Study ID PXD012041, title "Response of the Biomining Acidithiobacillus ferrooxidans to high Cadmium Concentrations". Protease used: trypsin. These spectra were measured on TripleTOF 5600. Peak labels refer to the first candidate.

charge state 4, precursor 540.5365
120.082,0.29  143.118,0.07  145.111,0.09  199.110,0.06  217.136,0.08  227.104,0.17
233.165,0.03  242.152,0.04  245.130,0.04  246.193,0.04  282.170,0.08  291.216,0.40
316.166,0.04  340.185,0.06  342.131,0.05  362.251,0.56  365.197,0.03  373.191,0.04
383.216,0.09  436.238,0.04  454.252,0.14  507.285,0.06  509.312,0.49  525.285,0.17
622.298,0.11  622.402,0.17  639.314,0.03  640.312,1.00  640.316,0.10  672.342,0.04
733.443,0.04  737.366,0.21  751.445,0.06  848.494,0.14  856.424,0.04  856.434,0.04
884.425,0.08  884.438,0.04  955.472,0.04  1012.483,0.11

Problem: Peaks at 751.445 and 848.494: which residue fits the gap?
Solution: The gap equals 97.049 and corresponds to proline (P), which has a residue mass of 97.053.

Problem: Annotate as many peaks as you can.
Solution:
y1 +K[iTRAQ4plex]: 291.216
y2 +A: 362.251
y3 +F: 509.312
y4 +L: 622.402
y5 +E: 751.445
y6 +P: 848.494
b1 +[iTRAQ4plex]-H: 282.170
b2 +T: 383.216
b3 +A: 454.252
b4 +A: 525.285
b5 +D: 640.316
b6 +P: 737.366
b7 +F: 884.438
b8 +A: 955.472
b9 +G: 1012.483
y5-H2O: 733.443
b3-H2O: 436.238
b4-H2O: 507.285
b5-H2O: 622.298
PE internal: 227.104
PF internal: 245.130
PFA internal: 316.166
PEL internal: 340.185
DPE internal: 342.131
imm. F: 120.082

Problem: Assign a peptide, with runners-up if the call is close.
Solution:
#1 [iTRAQ4plex]-HTAADPFAGLADPELFAK[iTRAQ4plex] (firm)

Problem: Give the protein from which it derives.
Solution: Metalloprotease PmbA (DN052_04650, A0A2W1KSM5), residues 99 to 116.

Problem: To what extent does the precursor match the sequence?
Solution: m/z calculated: 540.5398. Resulting error: -6.2 ppm.

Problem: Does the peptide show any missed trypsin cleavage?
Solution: No site was missed.

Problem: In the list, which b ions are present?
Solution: b1, b2, b3, b4, b5, b6, b7, b8 and b9.